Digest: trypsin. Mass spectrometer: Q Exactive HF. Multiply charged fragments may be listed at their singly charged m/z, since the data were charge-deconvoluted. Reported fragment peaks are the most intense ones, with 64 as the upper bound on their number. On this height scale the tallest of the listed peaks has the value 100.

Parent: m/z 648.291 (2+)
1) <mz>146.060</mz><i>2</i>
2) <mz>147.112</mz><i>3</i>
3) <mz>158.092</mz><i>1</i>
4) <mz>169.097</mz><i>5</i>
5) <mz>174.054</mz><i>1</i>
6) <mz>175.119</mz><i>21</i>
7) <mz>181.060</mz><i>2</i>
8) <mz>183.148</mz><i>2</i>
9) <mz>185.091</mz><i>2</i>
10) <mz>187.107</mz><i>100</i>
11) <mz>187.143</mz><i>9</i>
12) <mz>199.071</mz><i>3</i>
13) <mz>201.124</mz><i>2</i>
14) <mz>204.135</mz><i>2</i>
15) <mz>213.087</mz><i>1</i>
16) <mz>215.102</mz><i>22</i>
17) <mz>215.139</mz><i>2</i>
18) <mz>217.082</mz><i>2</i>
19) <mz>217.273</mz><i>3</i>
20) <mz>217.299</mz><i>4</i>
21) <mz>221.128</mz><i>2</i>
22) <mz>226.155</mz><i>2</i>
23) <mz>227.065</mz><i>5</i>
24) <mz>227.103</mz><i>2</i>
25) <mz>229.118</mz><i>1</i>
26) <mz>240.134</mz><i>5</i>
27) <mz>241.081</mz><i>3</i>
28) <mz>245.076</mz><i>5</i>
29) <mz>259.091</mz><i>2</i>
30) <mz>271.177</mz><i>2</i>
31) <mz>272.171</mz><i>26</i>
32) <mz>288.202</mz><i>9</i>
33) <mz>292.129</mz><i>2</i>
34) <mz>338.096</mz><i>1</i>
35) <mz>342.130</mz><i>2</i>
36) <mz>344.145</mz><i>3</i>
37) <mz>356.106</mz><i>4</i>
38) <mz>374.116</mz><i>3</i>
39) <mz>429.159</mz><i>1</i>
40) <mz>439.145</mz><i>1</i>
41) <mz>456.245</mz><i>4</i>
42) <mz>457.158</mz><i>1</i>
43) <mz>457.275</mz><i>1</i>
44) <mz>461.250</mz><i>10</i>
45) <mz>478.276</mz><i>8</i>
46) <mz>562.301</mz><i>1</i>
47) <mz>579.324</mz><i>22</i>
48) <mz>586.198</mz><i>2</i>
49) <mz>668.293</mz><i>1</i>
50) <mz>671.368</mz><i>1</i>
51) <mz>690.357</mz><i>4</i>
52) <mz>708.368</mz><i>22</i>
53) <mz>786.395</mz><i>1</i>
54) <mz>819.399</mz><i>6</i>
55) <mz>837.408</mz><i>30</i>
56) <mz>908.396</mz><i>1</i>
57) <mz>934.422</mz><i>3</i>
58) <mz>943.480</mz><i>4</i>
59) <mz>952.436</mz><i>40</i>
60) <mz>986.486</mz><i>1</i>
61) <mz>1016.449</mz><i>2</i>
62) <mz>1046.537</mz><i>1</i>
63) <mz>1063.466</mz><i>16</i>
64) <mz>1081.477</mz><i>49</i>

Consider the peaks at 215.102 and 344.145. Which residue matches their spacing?
Delta = 129.043; match: glutamate (E) (residue mass 129.043).

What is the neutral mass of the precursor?
1294.567 Da, calculated as (m/z − 1.00728) × 2.

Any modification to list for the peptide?
Yes - oxidation to kynurenine on W8.

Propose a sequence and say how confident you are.
DVEDEETW[+3.9949]IR
Reliability: fairly confident, 90%
Alternative assignments: nothing close

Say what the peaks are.
187.107 -> a2 | 1081.477 -> y8 | 952.436 -> y7 | 837.408 -> y6 | 579.324 -> y4 | 708.368 -> y5 | 215.102 -> b2 | 175.119 -> y1 | 1063.466 -> y8-H2O | 461.250 -> y3-NH3 | 288.202 -> y2 | 478.276 -> y3 | 819.399 -> y6-H2O | 227.065 -> int ED-H2O | 245.076 -> int ED | 690.357 -> y5-H2O | 356.106 -> int EDE-H2O | 934.422 -> y7-H2O | 241.081 -> int EE-H2O | 374.116 -> int EDE | 344.145 -> b3 | 292.129 -> int TW[+3.9949] | 201.124 -> int VE-CO | 217.082 -> int ED-CO | 259.091 -> int EE | 271.177 -> y2-NH3 | 229.118 -> int VE | 158.092 -> y1-NH3 | 562.301 -> y4-NH3

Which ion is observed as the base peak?
That's a2 at m/z 187.107, in other words the first 2 residues (DV), charge 1+, minus CO.